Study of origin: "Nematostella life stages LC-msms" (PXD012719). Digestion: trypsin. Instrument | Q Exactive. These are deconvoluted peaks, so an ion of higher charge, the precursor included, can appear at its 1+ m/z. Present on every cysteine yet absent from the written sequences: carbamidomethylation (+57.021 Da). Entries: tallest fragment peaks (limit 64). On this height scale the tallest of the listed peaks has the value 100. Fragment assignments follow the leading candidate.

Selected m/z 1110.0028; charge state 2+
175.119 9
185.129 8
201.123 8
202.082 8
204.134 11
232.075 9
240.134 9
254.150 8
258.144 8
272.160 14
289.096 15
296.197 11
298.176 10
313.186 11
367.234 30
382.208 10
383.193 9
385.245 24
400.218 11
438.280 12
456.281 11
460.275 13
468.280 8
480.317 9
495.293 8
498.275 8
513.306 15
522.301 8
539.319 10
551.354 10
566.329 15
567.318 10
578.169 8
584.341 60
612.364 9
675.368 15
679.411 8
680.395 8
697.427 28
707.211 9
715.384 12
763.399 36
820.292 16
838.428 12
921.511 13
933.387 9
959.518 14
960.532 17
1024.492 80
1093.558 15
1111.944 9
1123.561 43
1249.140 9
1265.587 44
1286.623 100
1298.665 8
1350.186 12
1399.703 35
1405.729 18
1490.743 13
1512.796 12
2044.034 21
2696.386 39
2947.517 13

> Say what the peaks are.
ion	m/z
y4	460.275
y6	675.368
y7	838.428
y9	1024.492
y10	1123.561
y11	1286.623
y12	1399.703
y13	1512.796
b2	232.075
b3	289.096
b5	578.169
b6	707.211
b7	820.292
b8	933.387
y2-H2O	258.144
int QAL	313.186
int SQAL	400.218

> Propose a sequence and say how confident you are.
CAGCEELIYVGEYSQALEK
Est. probability: 0.99

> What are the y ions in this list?
y4, y6, y7, y9, y10, y11, y12 and y13.

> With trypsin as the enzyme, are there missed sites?
There are none.